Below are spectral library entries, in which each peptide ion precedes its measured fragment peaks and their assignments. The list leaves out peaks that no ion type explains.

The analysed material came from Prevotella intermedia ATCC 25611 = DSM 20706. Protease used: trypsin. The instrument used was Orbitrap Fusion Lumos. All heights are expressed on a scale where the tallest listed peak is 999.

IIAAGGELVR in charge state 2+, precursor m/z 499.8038
86.096 519 (L/I immonium)
115.086 21 (int(AA-CO))
143.081 23 (int(AA))
157.133 28 (int(IA-CO))
175.119 68 (y1)
185.128 34 (int(IA))
186.087 11 (int(AGG))
199.180 637 (a2)
227.175 223 (b2)
256.166 19 (int(IAA))
257.161 16 (y2-NH3)
274.187 12 (y2)
298.213 71 (b3)
387.271 31 (y3)
516.314 12 (y4)
573.335 53 (y5)
630.357 212 (y6)
701.394 256 (y7)
754.418 14 (y8-H2O)
755.405 21 (y8-NH3)
772.430 999 (y8)
885.513 87 (y9)
Est. probability: 0.99

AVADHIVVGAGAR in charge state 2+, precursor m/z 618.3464
86.096 34 (L/I immonium)
110.071 119 (H immonium)
143.118 240 (a2)
171.113 225 (b2)
175.119 84 (y1)
223.155 62 (int(HI-CO))
225.098 33 (int(DH-CO))
242.150 53 (b3)
251.150 73 (int(HI))
253.093 87 (int(DH))
286.151 28 (y3-NH3)
303.177 34 (y3)
324.130 155 (int(ADH))
357.177 24 (b4)
366.177 51 (int(DHI))
374.215 29 (y4)
414.209 27 (y5-NH3)
423.199 30 (int(VADH))
431.236 256 (y5)
437.215 78 (int(ADHI))
440.262 257 (y9²⁺)
466.241 201 (a5)
494.236 327 (b5)
497.776 95 (y10²⁺)
524.289 39 (y11-H2O²⁺)
530.305 349 (y6)
533.294 220 (y11²⁺)
579.325 106 (a6)
582.828 70 (y12²⁺)
607.320 214 (b6)
609.340 115 (precursor-H2O²⁺)
629.373 999 (y7)
706.389 92 (b7)
742.458 598 (y8)
805.457 52 (b8)
879.516 186 (y9)
994.544 141 (y10)
1065.580 166 (y11)
Est. probability: 0.99

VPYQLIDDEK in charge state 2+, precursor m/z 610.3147
86.096 77 (L/I immonium)
129.102 216 (y1-H2O)
130.086 64 (y1-NH3)
136.075 266 (Y immonium)
147.113 316 (y1)
169.133 261 (a2)
197.128 299 (b2)
233.128 548 (int(PY-CO))
258.145 355 (y2-H2O)
261.123 271 (int(PY))
276.155 254 (y2)
292.129 129 (int(YQ))
389.182 345 (int(PYQ))
391.182 156 (y3)
502.264 227 (int(PYQL))
506.210 272 (y4)
560.780 999 (y9²⁺)
619.294 332 (y5)
732.378 599 (y6)
843.411 310 (y7-NH3)
860.437 352 (y7)
944.481 143 (b8)
1023.499 665 (y8)
1120.551 196 (y9)
Est. probability: 0.99

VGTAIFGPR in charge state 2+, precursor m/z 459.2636
86.096 417 (L/I immonium)
120.080 138 (F immonium)
129.102 191 (a2)
145.096 83 (int(TA-CO))
155.081 54 (int(GP))
157.096 215 (b2)
157.133 55 (int(AI-CO))
158.092 40 (y1-NH3)
159.076 45 (int(GT))
173.091 83 (int(TA))
175.118 172 (y1)
185.128 34 (int(AI))
212.102 152 (int(GTA-H2O))
230.113 44 (int(GTA))
240.134 119 (b3-H2O)
255.145 120 (y2-NH3)
258.144 120 (b3)
272.171 49 (y2)
311.171 163 (b4-H2O)
312.166 173 (y3-NH3)
329.192 320 (y3)
343.197 36 (int(GTAI))
372.213 85 (y7-H2O²⁺)
400.724 258 (y8-H2O²⁺)
450.257 35 (precursor-H2O²⁺)
476.261 999 (y4)
660.382 412 (y6)
761.429 232 (y7)
800.440 195 (y8-H2O)
818.450 708 (y8)
Est. probability: 0.99

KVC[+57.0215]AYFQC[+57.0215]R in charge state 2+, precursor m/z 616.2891
101.107 113 (a1)
120.080 52 (F immonium)
136.075 95 (Y immonium)
175.118 176 (y1)
200.176 45 (a2)
210.160 50 (b2-H2O)
211.144 43 (b2-NH3)
228.170 110 (b2)
318.122 50 (y2-NH3)
388.202 47 (b3)
395.137 88 (int(C[+57.0215]AY))
446.183 54 (y3-NH3)
463.206 77 (y3)
607.778 46 (precursor-NH3²⁺)
610.276 202 (y4)
773.339 289 (y5)
844.376 347 (y6)
987.380 51 (y7-NH3)
1004.407 999 (y7)
1103.474 325 (y8)
1104.479 326 (y8 M+1)
Est. probability: 0.99